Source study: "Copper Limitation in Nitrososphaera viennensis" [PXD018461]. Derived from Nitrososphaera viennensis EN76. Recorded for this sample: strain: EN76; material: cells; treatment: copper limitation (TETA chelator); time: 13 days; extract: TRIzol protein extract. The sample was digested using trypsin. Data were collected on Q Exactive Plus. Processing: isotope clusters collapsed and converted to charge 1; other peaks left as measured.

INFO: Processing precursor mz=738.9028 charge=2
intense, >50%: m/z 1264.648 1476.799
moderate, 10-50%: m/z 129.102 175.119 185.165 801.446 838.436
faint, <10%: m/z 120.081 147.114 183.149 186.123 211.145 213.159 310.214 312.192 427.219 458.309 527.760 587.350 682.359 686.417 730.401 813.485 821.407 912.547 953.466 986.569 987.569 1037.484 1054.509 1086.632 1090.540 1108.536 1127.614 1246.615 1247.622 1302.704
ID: IVPLTDFASAMRR
Posterior probability: 99%
Runners-up: none
Modifications: none
Chemical formula: C65H109N19O18S
Calculated monoisotopic mass: 1475.7919 Da
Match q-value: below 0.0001
Protein match: Uncharacterized protein (NVIE_030160, A0A060HP71)
Species: Nitrososphaera viennensis
Measured neutral mass: 1475.791 Da
Residues the ladder does not order: F7-R12
Ion assignments: 120.081 (immonium F) | 175.119 (y1) | 183.149 (PL-28 internal) | 185.165 (a2) | 211.145 (PL internal) | 213.159 (b2) | 310.214 (b3) | 312.192 (PLT internal) | 427.219 (PLTD internal) | 527.760 (y9^2) | 682.359 (y12^2) | 730.401 (prec-17^2) | 821.407 (y7-17) | 838.436 (y7) | 953.466 (y8) | 1037.484 (y9-17) | 1054.509 (y9) | 1247.622 (y11-17) | 1264.648 (y11) | 1302.704 (b12) | 1476.799 (prec)